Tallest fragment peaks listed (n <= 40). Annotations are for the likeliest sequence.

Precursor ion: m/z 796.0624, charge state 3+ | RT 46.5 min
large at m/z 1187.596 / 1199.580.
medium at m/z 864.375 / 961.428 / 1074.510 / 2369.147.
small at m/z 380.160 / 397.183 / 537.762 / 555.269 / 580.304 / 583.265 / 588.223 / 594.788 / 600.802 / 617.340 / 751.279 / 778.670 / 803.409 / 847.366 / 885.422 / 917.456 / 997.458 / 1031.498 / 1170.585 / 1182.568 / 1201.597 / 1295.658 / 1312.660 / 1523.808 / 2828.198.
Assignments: 1199.580 -> y(10), 1187.596 -> b(10), 1074.510 -> b(9), 864.375 -> b(7), 961.428 -> b(8), 1182.568 -> y(10)-17, 1312.660 -> y(11), 1031.498 -> y(8), 617.340 -> y(5), 537.762 -> b(9)^2, 917.456 -> y(7), 1295.658 -> y(11)-17, 803.409 -> y(6), 1170.585 -> b(10)-17, 588.223 -> b(5), 397.183 -> PANN internal, 751.279 -> b(6), 885.422 -> b(15)^2
ID: KDNDDYLPLIPANNWNNTIR - 50%; KDNDDYLPLIPANNWNNTLR - 50%
Measured neutral mass: 2385.165 Da

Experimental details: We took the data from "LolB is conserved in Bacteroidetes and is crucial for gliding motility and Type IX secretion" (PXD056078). Organism(s): Flavobacterium johnsoniae. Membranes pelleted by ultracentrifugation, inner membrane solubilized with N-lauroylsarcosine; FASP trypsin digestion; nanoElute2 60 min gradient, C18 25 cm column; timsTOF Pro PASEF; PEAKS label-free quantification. The protease used was trypsin. MS/MS acquired on timsTOF Pro.